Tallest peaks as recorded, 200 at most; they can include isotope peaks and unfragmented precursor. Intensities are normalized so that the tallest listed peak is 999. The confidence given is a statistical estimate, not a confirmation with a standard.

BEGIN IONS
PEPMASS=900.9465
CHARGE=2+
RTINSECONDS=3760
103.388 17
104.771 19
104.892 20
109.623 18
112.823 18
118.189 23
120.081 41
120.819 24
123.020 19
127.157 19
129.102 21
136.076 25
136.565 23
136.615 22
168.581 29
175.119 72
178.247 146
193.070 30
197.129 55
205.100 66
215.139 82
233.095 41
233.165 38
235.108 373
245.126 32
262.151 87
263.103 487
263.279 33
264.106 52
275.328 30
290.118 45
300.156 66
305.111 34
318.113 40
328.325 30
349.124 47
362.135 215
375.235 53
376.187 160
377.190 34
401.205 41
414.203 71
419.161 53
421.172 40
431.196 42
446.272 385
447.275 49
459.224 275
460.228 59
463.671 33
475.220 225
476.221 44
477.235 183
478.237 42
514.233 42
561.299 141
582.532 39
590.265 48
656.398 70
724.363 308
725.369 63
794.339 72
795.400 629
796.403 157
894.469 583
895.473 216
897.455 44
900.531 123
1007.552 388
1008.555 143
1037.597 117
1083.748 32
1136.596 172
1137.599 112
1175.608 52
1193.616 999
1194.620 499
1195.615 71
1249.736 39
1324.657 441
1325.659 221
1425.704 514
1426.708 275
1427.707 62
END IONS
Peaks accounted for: 175.119 (y1 +R), 262.151 (y2 +S), 375.235 (y3 +I), 446.272 (y4 +A), 561.299 (y5 +D), 724.363 (y6 +Y), 795.400 (y7 +A), 894.469 (y8 +V), 1007.552 (y9 +L), 1136.596 (y10 +E), 1193.616 (y11 +G), 1324.657 (y12 +M), 1425.704 (y13 +T), 263.103 (b2 +DF), 376.187 (b3 +I), 477.235 (b4 +T), 794.339 (b7 +MGE), 245.126 (y2-NH3), 1175.608 (y11-H2O), 459.224 (b4-H2O), 590.265 (b5-H2O), 235.108 (a2), 197.129 (IT-H2O internal), 205.100 (TM-CO internal), 215.139 (IT internal), 233.095 (TM internal), 290.118 (TMG internal), 300.156 (GEL internal), 318.113 (MGE internal), 419.161 (TMGE internal), 421.172 (AYDA internal), 431.196 (MGEL internal), 120.081 (immonium F), 136.076 (immonium Y), 264.106 (b2 isotope), 377.190 (b3 isotope), 447.275 (y4 isotope), 460.228 (b4-H2O isotope), 478.237 (b4 isotope), 725.369 (y6 isotope), 796.403 (y7 isotope), 895.473 (y8 isotope), 1008.555 (y9 isotope), 1137.599 (y10 isotope), 1194.620 (y11 isotope), 1195.615 (y11 2nd isotope), 1325.659 (y12 isotope), 1426.708 (y13 isotope), 1427.707 (y13 2nd isotope)
Match: DFITMGELVAYDAISR (confidence 99%)
PTMs: none; Elemental formula: C80H125N19O26S; Calculated monoisotopic mass: 1799.8764 Da; Precursor error: +1.1 ppm; Intensity explained: 84%; Cleavages seen: 14 of 15; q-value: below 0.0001; Protein's organism: Prevotella intermedia; Precursor neutral mass: 1799.878 Da; Order not fixed by the main ion series: D1-F2

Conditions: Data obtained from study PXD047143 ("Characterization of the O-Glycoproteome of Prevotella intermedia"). The sample is from Prevotella intermedia ATCC 25611 = DSM 20706. The sample: strain: ATCC 25611. The protease used was trypsin. Tandem mass spectra were obtained on Orbitrap Fusion Lumos.